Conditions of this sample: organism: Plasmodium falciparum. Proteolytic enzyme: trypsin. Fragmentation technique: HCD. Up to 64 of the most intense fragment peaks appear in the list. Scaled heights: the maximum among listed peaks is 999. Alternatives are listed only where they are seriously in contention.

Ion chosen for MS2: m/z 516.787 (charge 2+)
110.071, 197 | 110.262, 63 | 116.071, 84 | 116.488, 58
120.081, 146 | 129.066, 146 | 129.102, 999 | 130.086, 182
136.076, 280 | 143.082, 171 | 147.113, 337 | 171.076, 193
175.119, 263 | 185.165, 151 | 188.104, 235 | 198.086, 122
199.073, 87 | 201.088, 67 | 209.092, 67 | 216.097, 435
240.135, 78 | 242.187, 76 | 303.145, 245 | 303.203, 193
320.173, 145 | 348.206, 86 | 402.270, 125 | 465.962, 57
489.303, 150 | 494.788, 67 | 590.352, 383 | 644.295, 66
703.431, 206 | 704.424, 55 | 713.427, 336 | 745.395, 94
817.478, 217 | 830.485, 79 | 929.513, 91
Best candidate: NTNITSVGVK
Estimated confidence: 99%
Chemical formula: C43H77N13O16; Calculated monoisotopic mass: 1031.5611 Da; Intensity explained: 52%; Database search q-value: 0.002; Precursor neutral mass: 1031.559 Da
Labelled peaks: {"y1-H2O": 129.102, "b2": 216.097, "y6": 590.352, "y1": 147.113, "a2": 188.104, "y8": 817.478, "y7": 703.431, "y3": 303.203, "y1-NH3": 130.086, "y5": 489.303, "y4": 402.270, "b2-H2O": 198.086, "b2-NH3": 199.073}